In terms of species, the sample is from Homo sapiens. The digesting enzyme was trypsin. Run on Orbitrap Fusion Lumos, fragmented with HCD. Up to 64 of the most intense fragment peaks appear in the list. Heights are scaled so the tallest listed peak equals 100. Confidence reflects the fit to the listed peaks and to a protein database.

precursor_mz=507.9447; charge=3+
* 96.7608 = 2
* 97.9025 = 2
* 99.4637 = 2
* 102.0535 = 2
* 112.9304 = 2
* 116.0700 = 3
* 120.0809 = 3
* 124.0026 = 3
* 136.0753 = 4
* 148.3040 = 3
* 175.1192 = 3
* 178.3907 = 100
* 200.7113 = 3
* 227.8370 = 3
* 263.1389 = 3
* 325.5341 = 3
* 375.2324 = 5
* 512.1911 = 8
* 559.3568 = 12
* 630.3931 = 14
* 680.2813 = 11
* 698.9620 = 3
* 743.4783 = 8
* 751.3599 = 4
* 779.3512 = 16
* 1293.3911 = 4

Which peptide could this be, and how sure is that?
{"HC[+57.0215]VDPAVIAAIISR": "almost certain"}

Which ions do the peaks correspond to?
175.1192 -> y1; 375.2324 -> y3; 559.3568 -> y5; 630.3931 -> y6; 743.4783 -> y7; 512.1911 -> b4; 680.2813 -> b6; 779.3512 -> b7; 751.3599 -> a7

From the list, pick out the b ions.
b4, b6 and b7.

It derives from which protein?
Lysozyme g-like protein 2 (LYG2, Q86SG7), residues 91 to 104.

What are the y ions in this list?
y1, y3, y5, y6 and y7.

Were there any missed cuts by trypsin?
No.